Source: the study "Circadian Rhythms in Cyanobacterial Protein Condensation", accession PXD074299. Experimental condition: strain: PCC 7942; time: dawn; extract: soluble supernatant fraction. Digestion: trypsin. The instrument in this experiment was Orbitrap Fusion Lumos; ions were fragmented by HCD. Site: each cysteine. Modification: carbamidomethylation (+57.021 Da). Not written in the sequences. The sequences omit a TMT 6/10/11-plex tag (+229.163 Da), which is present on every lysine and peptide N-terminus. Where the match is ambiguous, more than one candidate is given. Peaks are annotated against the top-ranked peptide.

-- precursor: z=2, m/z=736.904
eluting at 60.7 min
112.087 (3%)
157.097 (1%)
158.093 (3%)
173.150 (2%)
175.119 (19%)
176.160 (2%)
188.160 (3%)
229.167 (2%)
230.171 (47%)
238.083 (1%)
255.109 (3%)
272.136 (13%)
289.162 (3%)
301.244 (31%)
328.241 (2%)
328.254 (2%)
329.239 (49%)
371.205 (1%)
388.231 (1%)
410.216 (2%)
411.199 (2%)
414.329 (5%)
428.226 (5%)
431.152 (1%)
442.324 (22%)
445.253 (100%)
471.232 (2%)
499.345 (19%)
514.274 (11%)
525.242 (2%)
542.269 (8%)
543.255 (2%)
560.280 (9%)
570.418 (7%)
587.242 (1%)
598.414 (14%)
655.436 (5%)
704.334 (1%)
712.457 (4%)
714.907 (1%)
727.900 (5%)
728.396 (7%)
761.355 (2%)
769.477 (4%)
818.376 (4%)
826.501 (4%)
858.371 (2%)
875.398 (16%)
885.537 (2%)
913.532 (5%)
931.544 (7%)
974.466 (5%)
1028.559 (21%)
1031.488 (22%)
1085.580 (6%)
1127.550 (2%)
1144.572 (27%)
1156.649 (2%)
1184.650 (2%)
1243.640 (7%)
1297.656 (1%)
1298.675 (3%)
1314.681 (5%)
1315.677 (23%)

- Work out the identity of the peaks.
  112.09 (imm. R-NH3) | 157.10 (int. GV) | 158.09 (y1-NH3+) | 175.12 (y1+) | 230.17 (cleaved tag) | 272.14 (y2-NH3+) | 289.16 (y2+) | 301.24 (a1+) | 329.24 (b1+) | 371.21 (y3-NH3+) | 388.23 (y3+) | 414.33 (a2+) | 428.23 (y4-NH3+) | 442.32 (b2+) | 445.25 (y4+) | 499.35 (b3+) | 543.26 (y5-NH3+) | 560.28 (y5+) | 570.42 (a4+) | 598.41 (b4+) | 655.44 (b5+) | 704.33 (y7+) | 712.46 (b6+) | 727.90 (precursor-H2O++) | 728.40 (precursor-NH3++) | 761.36 (y8+) | 769.48 (b7+) | 818.38 (y9+) | 826.50 (b8+) | 858.37 (y10-NH3+) | 875.40 (y10+) | 885.54 (a9+) | 913.53 (b9+) | 974.47 (y11+) | 1028.56 (b10+) | 1031.49 (y12+) | 1085.58 (b11+) | 1127.55 (y13-NH3+) | 1144.57 (y13+) | 1156.65 (a12+) | 1184.65 (b12+)

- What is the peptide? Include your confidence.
  VIGVGGGGSN(deam)GVNR
Probability: 99%
Alternatives: none found

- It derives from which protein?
  Cell division protein FtsZ (ftsZ, O85785), residues 42 to 55.

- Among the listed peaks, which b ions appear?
  b1, b2, b3, b4, b5, b6, b7, b8, b9, b10, b11 and b12.